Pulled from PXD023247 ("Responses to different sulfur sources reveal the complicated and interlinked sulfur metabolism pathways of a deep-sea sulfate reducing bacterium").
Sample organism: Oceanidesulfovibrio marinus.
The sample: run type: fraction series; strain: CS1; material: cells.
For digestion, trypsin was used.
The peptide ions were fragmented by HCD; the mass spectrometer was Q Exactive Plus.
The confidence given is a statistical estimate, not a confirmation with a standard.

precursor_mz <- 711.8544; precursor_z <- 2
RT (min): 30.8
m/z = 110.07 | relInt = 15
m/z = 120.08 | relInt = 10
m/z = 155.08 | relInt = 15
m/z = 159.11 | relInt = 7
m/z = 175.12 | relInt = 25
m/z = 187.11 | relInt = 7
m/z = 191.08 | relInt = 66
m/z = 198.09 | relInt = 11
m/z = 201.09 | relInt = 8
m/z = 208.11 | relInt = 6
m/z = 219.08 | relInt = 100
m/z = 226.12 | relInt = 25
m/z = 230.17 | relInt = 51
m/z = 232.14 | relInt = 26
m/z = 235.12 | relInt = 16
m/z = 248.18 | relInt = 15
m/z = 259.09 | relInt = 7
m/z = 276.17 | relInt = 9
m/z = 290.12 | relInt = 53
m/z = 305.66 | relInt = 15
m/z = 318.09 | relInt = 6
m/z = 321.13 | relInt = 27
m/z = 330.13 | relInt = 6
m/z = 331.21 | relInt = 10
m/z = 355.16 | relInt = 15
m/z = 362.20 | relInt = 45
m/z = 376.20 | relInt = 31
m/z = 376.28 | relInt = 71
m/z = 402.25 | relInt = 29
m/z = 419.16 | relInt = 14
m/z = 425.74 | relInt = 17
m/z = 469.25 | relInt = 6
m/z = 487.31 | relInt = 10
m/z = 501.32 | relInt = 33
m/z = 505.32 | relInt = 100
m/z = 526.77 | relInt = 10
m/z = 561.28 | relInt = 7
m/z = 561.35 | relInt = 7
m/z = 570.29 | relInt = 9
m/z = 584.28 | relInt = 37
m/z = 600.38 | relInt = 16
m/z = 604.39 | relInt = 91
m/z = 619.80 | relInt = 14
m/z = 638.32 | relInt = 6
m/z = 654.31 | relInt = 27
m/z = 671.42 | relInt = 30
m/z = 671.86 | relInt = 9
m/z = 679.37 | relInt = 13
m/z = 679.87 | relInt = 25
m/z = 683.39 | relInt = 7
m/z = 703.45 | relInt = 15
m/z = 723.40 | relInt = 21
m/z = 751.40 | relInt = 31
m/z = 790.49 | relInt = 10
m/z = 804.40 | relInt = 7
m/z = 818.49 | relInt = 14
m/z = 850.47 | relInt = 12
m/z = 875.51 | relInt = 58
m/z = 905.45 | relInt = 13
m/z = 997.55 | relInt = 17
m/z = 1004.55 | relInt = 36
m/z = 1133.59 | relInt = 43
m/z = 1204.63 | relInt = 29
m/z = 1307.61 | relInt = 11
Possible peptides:
1) M[Oxidation]AAEEGFAVVAVGR (confidence 99%)
Molecular formula: C61H99N17O20S | Monoisotopic mass: 1421.6973 Da | Intensity explained: 43% | Backbone bonds with an ion: 12 of 13 | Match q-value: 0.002 | Source protein: Universal stress protein (DQK91_04860, A0A6P1ZK66) | Protein positions: 224-237 | Species: Oceanidesulfovibrio marinus | Measured neutral mass: 1421.694 Da | Residues the ladder does not order: M1-A2
Peaks accounted for: Imm-F 120.08; b2-CH4SO 155.08; y1 175.12; a2 191.08; b2 219.08; b3-CH4SO 226.12; y2 232.14; b3 290.12; int. AEE 330.13; y3 331.21; b4-CH4SO 355.16; y4 402.25; b4 419.16; y5 501.32; y6 600.38; y7 671.42; y8 818.49; y9 875.51; y10 1004.55; y11 1133.59; y12 1204.63